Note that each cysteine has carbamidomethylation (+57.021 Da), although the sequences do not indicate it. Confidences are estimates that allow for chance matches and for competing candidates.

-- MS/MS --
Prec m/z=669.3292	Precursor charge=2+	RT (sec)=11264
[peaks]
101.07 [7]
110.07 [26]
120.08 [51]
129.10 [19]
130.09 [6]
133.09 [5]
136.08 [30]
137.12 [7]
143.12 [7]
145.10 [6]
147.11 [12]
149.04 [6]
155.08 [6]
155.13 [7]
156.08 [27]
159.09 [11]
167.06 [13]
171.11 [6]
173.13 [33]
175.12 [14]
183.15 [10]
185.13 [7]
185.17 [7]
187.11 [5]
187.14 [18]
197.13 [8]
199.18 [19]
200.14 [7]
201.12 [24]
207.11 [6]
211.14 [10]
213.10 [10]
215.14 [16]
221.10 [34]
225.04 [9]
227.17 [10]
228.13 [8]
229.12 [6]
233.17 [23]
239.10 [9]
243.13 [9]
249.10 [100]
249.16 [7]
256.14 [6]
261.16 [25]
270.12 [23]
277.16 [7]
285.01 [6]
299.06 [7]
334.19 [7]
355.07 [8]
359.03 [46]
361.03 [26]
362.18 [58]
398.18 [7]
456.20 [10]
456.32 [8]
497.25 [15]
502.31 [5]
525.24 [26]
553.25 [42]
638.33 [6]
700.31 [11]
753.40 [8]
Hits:
#1 [Gln->pyro-Glu]-QHLYIFPWGGH | 0.99
Error: +6.4 ppm
Matched intensity: 55%
From protein: Schlafen family member 11 (SLFN11, Q7Z7L1)
Residues: 891-901
Measured neutral mass: 1336.644 Da
Residues whose order the peaks leave open: Q1-H2
Fragment assignments: 101.07 = imm. Q; 110.07 = imm. H; 120.08 = imm. F; 136.08 = imm. Y; 156.08 = y1; 159.09 = imm. W; 213.10 = y2; 221.10 = a2; 233.17 = int. IF-CO; 249.10 = b2; 249.16 = int. LY-CO; 261.16 = int. IF; 270.12 = y3; 277.16 = int. LY; 334.19 = a3; 362.18 = b3; 398.18 = int. PWGG; 456.20 = y4; 497.25 = a4; 525.24 = b4; 553.25 = y5; 638.33 = b5; 700.31 = y6

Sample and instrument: Sample organism: Homo sapiens. Dissociation method: HCD.